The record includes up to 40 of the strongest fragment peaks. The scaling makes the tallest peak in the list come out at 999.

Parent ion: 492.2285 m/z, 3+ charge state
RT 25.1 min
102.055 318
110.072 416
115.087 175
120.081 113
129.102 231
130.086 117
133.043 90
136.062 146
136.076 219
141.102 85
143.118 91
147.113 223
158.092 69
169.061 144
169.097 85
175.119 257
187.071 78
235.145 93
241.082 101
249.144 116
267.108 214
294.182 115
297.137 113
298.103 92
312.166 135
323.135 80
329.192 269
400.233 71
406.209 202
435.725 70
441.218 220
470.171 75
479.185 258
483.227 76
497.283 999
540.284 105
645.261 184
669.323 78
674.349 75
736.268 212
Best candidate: HEPDPC[+57.0215]LEPAPGR
Est. probability: 0.99
Mods: carbamidomethylation on C6 | Calculated mass: 1473.6671 Da | Precursor mass error: -2.3 ppm | Bond coverage: 7 of 12 | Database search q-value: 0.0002 | Protein: Serine/threonine-protein kinase BRSK1 (Brsk1, Q5RJI5) | Taxon: Mus musculus | Neutral mass: 1473.664 Da
Labelled peaks: y1 = 175.119, y3 = 329.192, y4 = 400.233, y5 = 497.283, y5++ = 249.144, b2 = 267.108, b4 = 479.185, b6 = 736.268, y1-NH3 = 158.092, y3-NH3 = 312.166, y8-H2O++ = 441.218, internal-PA-CO = 141.102, internal-PA = 169.097, internal-PDPC[+57.0215] = 470.171, immonium E = 102.055, immonium H = 110.072, immonium C(cam) = 133.043

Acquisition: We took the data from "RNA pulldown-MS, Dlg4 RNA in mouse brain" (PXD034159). The origin of the sample is Mus musculus. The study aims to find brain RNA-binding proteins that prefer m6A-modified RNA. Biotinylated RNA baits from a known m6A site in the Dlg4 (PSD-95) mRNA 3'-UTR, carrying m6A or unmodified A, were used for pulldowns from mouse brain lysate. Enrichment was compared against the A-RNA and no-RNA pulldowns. Conditions of this sample: material: brain lysate; extract: RNA pulldown eluate (biotin elution). Peptides were produced with trypsin as the protease. Measurements were performed with Q Exactive HF as the instrument.